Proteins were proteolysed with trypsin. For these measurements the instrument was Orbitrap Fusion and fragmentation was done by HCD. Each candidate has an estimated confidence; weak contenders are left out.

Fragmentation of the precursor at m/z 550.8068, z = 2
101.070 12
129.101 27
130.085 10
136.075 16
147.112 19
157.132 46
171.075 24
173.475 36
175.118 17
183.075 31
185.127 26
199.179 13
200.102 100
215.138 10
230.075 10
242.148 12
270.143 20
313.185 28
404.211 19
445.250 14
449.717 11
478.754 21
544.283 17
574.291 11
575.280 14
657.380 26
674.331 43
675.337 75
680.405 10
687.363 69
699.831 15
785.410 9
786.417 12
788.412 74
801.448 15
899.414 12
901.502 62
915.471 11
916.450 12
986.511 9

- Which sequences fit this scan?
  AQIITEAQAR (confidence 99%)

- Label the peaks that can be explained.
  175.118: y1 | 445.250: y4 | 574.291: y5 | 675.337: y6 | 901.502: y8 | 200.102: b2 | 313.185: b3 | 183.075: b2-NH3 | 215.138: internal IT | 242.148: internal QI | 101.070: imm(Q)